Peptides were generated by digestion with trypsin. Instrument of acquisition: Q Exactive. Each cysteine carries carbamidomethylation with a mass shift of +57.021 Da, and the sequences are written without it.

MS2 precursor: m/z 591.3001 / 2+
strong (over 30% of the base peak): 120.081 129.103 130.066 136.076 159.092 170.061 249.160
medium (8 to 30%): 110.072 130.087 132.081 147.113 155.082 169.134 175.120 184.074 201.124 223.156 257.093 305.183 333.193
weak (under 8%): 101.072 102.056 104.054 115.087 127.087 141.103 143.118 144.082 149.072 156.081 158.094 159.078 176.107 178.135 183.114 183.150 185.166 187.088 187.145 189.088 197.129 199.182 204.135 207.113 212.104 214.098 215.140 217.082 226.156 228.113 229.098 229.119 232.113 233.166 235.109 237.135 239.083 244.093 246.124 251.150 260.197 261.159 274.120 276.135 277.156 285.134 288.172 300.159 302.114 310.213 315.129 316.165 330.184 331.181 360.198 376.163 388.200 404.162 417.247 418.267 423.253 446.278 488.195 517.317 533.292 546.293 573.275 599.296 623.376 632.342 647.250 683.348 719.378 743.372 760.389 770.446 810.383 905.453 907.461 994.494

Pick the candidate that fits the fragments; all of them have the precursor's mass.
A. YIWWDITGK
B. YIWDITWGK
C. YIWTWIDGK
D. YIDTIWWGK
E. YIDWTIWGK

(A)

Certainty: probable
Explained peaks: y1+ +K at 147.113; y2+ +G at 204.135; y3+ +T at 305.183; y4+ +I at 418.267; y5+ +D at 533.292; y6+ +W at 719.378; y7+ +W at 905.453; b2+ +YI at 277.156; y1-H2O+ at 129.103; y1-NH3+ at 130.087; y4-NH3++ at 201.124; a2+ at 249.160; internal WWD at 488.195; imm Y at 136.076; imm W at 159.092